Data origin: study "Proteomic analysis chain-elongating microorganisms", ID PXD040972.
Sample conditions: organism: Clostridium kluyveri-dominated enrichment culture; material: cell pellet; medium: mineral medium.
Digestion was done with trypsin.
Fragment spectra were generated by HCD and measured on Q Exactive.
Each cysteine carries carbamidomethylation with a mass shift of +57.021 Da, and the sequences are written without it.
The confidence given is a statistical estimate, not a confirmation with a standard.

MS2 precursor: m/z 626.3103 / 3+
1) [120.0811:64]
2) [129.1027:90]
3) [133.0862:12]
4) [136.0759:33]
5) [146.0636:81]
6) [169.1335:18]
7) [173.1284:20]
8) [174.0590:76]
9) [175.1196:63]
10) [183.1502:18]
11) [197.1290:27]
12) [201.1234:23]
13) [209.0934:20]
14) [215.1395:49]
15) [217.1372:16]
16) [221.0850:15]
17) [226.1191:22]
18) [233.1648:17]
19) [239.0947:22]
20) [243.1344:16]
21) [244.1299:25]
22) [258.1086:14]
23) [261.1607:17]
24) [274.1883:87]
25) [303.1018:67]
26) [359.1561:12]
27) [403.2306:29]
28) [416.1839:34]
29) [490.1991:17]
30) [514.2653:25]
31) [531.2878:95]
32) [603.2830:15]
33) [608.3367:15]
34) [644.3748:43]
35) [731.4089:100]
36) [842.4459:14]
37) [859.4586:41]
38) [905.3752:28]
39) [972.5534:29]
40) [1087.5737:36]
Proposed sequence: (+42.01)-MEIMDKDLQSIQEVR
Estimated confidence: 99%
Calculated monoisotopic mass: 1875.9070 Da
Matched intensity: 72%
Assigned peaks: y1 175.1196; y2 274.1883; y3 403.2306; y4 531.2878; y5 644.3748; y6 731.4089; y7 859.4586; y8 972.5534; y9 1087.5737; y10(2+) 608.3367; b1 174.0590; b2 303.1018; b3 416.1839; b7 905.3752; y4-NH3 514.2653; y7-NH3 842.4459; a1 146.0636; SI-CO internal 173.1284; SI internal 201.1234; EI-CO internal 215.1395; EI internal 243.1344; DK internal 244.1299; QE internal 258.1086; DKD internal 359.1561; MDKD internal 490.1991